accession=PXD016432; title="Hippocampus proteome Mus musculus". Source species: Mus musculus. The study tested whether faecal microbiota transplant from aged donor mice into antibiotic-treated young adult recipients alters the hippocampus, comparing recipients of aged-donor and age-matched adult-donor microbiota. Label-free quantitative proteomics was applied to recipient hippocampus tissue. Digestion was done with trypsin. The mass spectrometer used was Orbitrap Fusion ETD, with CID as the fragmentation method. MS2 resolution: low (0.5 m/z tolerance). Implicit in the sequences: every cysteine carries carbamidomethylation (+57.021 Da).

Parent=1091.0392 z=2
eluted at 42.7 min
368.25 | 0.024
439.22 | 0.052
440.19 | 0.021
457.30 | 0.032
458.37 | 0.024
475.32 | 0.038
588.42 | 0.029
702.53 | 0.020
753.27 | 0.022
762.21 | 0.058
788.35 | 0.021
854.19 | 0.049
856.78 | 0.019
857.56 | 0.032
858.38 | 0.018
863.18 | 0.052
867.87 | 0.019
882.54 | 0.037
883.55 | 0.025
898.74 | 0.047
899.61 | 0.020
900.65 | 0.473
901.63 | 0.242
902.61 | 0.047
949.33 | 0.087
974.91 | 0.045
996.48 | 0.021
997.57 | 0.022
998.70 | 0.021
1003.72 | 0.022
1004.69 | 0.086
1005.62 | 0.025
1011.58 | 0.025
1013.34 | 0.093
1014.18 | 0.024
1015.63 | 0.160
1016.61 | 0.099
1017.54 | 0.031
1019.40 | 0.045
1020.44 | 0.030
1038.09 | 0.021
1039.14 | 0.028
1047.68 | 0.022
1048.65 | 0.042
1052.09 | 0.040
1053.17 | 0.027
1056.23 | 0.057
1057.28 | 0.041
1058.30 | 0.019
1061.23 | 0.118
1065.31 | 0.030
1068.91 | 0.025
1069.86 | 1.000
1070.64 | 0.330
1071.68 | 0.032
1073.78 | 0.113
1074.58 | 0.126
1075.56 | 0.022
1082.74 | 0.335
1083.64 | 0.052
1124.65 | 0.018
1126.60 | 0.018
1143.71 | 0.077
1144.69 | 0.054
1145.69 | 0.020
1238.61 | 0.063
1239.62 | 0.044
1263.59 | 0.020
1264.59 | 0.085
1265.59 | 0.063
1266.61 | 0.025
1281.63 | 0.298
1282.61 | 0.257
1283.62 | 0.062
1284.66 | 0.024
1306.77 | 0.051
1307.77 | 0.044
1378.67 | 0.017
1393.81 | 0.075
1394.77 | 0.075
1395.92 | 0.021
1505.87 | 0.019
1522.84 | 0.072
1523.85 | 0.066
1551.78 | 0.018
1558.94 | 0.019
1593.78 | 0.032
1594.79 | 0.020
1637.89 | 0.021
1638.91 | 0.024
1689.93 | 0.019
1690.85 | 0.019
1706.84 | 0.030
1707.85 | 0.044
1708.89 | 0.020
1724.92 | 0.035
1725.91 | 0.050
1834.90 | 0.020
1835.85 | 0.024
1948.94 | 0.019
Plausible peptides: {"[Carbamyl]-LQTASDESYKDPTNIQLSK": "fairly high"}
PTMs: carbamylation on the N-terminus; Precursor mass error: +1.9 ppm; Intensity explained: 45%; Bond coverage: 15 of 18; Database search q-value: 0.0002; Protein: Spectrin alpha chain, non-erythrocytic 1 (Sptan1, A3KGU9)
Peaks accounted for: 368.25 (b3-H2O), 439.22 (b4-H2O), 475.32 (y4), 588.42 (y5), 702.53 (y6), 788.35 (b7), 857.56 (b8-H2O), 863.18 (y15++), 882.54 (y8-H2O), 900.65 (y8), 901.63 (y8 isotope), 949.33 (y17++), 997.57 (y9-H2O), 1013.34 (y18++), 1015.63 (y9), 1016.61 (y9 isotope), 1143.71 (y10), 1144.69 (y10 isotope), 1263.59 (b11-H2O), 1264.59 (b11-NH3), 1265.59 (b11-NH3 isotope), 1281.63 (b11), 1282.61 (b11 isotope), 1306.77 (y11), 1307.77 (y11 isotope), 1378.67 (b12), 1393.81 (y12), 1394.77 (y12 isotope), 1522.84 (y13), 1523.85 (y13 isotope), 1593.78 (b14), 1594.79 (b14 isotope), 1637.89 (y14), 1638.91 (y14 isotope), 1706.84 (b15), 1707.85 (y15-NH3), 1708.89 (y15-NH3 isotope), 1724.92 (y15), 1834.90 (b16), 1835.85 (b16 isotope)